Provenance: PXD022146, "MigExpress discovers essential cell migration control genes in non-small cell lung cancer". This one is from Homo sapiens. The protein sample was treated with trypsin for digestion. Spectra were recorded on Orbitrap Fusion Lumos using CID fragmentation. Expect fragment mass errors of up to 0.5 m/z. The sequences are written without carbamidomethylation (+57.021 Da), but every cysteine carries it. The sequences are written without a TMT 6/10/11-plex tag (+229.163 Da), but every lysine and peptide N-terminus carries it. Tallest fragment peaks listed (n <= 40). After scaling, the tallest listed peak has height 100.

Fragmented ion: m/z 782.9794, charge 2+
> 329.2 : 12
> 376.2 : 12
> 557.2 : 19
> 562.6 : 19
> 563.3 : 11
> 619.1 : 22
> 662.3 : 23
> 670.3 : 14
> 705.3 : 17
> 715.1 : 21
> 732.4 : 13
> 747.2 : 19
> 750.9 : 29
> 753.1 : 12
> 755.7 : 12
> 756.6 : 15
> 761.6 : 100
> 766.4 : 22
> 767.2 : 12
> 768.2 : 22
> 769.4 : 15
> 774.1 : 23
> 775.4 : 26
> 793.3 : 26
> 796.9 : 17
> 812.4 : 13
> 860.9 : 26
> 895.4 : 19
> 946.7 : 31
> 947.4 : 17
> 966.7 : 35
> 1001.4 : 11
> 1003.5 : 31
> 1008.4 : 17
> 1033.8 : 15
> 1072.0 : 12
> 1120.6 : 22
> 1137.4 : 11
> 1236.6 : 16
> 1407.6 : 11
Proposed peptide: VVELYLNEK (prob. 90%)
Modified residues: only the fixed ones
Formula: C67[13C]8H123N13[15N]2O20
Intensity explained: 22%
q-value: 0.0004
From protein: Paired amphipathic helix protein Sin3b (SIN3B, O75182)
Protein positions: 909-917
Neutral mass: 1563.944 Da
Residues the ladder does not order: L6-E8
Ion assignments:
- b1, 329.2
- y1, 376.2
- b3, 557.2
- y3 or y8++, 619.1
- b4, 670.3
- y4, 732.4
- precursor-H2O++, 774.1
- y5, 895.4
- y6, 1008.4
- y7, 1137.4
- y8, 1236.6